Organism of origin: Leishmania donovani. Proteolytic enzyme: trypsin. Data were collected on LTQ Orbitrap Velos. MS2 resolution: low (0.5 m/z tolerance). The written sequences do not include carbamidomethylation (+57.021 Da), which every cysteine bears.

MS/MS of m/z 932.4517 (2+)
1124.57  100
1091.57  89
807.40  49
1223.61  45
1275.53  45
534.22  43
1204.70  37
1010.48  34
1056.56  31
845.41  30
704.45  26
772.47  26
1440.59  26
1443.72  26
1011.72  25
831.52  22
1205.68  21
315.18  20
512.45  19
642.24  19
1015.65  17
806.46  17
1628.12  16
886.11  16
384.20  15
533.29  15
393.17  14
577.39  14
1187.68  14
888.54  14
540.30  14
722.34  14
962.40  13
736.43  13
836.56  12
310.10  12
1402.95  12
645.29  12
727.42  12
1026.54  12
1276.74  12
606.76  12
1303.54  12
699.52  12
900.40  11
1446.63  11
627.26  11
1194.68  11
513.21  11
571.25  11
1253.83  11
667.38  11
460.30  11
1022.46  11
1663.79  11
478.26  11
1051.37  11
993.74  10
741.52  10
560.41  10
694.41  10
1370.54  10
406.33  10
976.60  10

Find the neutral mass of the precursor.
(m/z − 1.00728) × 2 = 1862.889 Da.

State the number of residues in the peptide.
It contains 17 residues.

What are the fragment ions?
a4+: 393.17
b5-H2O+: 460.30
b5+: 478.26
y5+: 533.29
b7-H2O+ or y13++: 722.34
b8-H2O+: 836.56
y8-H2O+: 845.41
y9+: 1010.48
y10+: 1124.57
y11+: 1223.61
y13+: 1443.72
y15+: 1663.79

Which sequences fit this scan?
SLGYGYVNFQTTADAEK - 0.99

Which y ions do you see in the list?
y5, y9, y10, y11, y13 and y15.

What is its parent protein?
RNA recognition motif family protein (CGC21_8145, A0A504WVG5), residues 50 to 66 (shared; other genes: 4).

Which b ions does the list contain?
b5.

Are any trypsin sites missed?
Count: 0.